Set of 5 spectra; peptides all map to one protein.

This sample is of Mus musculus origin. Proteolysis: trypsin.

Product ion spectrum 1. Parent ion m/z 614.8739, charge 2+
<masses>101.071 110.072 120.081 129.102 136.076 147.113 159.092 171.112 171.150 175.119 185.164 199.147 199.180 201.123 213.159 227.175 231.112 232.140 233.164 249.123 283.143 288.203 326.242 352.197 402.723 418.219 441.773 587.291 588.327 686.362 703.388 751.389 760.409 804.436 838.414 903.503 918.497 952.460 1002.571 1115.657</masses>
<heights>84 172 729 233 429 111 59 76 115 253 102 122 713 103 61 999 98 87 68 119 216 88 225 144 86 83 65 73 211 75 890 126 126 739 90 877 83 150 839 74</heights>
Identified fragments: imm. Q 101.071; imm. F 120.081; y1 175.119; internal-LV-CO 185.164; a2 199.180; internal-VT 201.123; internal-LV 213.159; b2 227.175; b3 326.242; y6++ 352.197; y7++ 402.723; y6-NH3 686.362; y6 703.388; y7 804.436; y8 903.503; y9 1002.571; y10 1115.657
Possible sequences:
* ILVVTPQGFVR 0.99

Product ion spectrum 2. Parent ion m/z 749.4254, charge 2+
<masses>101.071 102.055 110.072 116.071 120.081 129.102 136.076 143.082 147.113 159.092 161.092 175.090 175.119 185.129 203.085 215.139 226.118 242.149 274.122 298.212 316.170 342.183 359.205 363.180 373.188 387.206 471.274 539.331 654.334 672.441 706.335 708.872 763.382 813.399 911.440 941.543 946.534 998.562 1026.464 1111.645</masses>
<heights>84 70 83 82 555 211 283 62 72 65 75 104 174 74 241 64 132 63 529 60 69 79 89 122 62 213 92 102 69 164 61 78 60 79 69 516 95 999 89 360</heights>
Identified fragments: a2 175.090; y1 175.119; internal-AL 185.129; b2 203.085; b3 274.122; internal-ALL 298.212; internal-MAL 316.170; b4 387.206; y9++ 471.274; y6 672.441; y9 941.543; y10 998.562; y11 1111.645
Possible sequences:
* AMALLGPGDSLLLAR 0.99

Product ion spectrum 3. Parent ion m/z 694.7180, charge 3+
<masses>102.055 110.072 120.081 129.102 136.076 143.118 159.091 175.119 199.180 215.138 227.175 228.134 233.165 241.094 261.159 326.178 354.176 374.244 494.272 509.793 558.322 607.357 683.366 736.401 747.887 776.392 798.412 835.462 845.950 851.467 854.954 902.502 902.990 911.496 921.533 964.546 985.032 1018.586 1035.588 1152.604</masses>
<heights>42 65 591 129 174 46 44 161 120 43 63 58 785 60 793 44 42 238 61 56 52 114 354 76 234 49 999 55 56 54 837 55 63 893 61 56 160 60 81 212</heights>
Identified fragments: imm. E 102.055; imm. F 120.081; imm. Y 136.076; y1 175.119; internal-LL-CO 199.180; internal-LT 215.138; internal-LL 227.175; a2 233.165; b2 261.159; b3 374.244; y4 494.272; y5 607.357; y12++ 683.366; y6 736.401; y13++ 747.887; y14++ 798.412; y7 835.462; y15-H2O++ 845.950; y15++ 854.954; y16-NH3++ 902.990; y16++ 911.496; y17++ 985.032; y10 1152.604
Possible sequences:
* LFLLTEGRPGYVEIATFR 0.99

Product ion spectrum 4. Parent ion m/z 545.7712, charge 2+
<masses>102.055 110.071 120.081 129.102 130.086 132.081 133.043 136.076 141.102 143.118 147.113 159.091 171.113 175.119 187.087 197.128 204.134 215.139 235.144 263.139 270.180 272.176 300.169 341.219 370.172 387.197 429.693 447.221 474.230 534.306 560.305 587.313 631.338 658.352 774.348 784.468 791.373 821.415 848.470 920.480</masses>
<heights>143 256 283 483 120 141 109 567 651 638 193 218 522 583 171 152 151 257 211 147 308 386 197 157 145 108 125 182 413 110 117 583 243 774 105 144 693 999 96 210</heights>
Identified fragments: imm. E 102.055; y1-H2O 129.102; y1-NH3 130.086; imm. C(cam) 133.043; y1 147.113; imm. W 159.091; y2 204.134; a2 272.176; b2 300.169; y4 447.221; y5 560.305; y6 631.338; y7-NH3 774.348; y7 791.373
Possible sequences:
* LWC[Carbamidomethyl]ALNEGK 0.99

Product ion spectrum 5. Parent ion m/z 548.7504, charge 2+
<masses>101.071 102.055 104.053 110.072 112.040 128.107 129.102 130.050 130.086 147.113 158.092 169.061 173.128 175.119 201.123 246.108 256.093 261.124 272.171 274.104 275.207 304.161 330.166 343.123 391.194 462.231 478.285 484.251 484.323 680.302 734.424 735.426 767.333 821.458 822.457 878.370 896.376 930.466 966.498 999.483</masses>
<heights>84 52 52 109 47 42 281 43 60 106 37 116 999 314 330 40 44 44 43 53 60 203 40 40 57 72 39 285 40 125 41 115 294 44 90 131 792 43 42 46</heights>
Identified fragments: imm. E 102.055; imm. M 104.053; y1-NH3 158.092; a2 173.128; y1 175.119; b2 201.123; internal-SAS 246.108; y2 304.161; b3 330.166; y3 391.194; y4 462.231; y6 680.302; y7 767.333; y8-H2O 878.370; y8 896.376
Possible sequences:
* TVESMSASER 0.99

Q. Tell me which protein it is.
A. DENN domain-containing protein 3 (Dennd3, A2RT67).

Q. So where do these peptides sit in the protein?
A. AMALLGPGDSLLLAR (626-640), TVESMSASER (681-690), LFLLTEGRPGYVEIATFR (827-844), LWCALNEGK (999-1007), ILVVTPQGFVR (1133-1143).

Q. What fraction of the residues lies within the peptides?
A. Sequence coverage is 5% (63 of 1274 residues).